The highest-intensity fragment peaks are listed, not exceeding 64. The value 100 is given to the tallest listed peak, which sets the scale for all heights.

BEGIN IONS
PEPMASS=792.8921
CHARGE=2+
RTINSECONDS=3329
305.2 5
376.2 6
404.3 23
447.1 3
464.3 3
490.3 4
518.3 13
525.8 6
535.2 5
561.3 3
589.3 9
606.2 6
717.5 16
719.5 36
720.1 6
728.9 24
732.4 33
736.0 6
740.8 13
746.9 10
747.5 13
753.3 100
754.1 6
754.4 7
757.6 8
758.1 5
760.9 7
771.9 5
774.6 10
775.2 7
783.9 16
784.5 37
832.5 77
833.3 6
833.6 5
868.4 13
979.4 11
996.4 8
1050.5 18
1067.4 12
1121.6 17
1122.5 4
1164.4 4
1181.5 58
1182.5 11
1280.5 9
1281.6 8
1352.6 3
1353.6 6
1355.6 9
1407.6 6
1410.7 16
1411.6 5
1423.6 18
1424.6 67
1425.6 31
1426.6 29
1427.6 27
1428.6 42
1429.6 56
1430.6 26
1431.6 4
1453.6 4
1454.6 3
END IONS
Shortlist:
* [TMTpro]-VNAQDFAAC[Carbamidomethyl]ER | high
Modified residues: a TMTpro tag on the N-terminus and carbamidomethylation on C9
Elemental formula: C60[13C]7H106N18[15N]2O22S
Calculated mass: 1583.7687 Da
Intensity explained: 44%
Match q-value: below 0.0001
Species: Streptomyces formicae
Order not shown by the fragments: C9-E10
Peaks accounted for:
mz,ion
464.3,y3 +C[Carbamidomethyl]ER
535.2,y4 +A
606.2,y5 +A
753.3,y6 +F
868.4,y7 +D
996.4,y8 +Q
1067.4,y9 +A
1181.5,y10 +N
404.3,b1 +[TMTpro]-V
518.3,b2 +N
589.3,b3 +A
717.5,b4 +Q
832.5,b5 +D
1050.5,b7 +FA
1121.6,b8 +A
1410.7,b10 +C[Carbamidomethyl]E
447.1,y3-17
1164.4,y10-17
376.2,a1
490.3,a2
561.3,a3
979.4,y8-17 or b6
783.9,precursor-18^2
833.3,b5 iso1
1122.5,b8 iso1
1182.5,y10 iso1
1411.6,b10 iso1

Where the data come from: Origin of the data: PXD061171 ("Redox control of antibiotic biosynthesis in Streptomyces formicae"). Organism: Streptomyces formicae. The protease used was trypsin. The spectra come from Orbitrap Eclipse, and fragmentation was by CID. Low-resolution MS/MS; allow 0.5 m/z on fragment masses.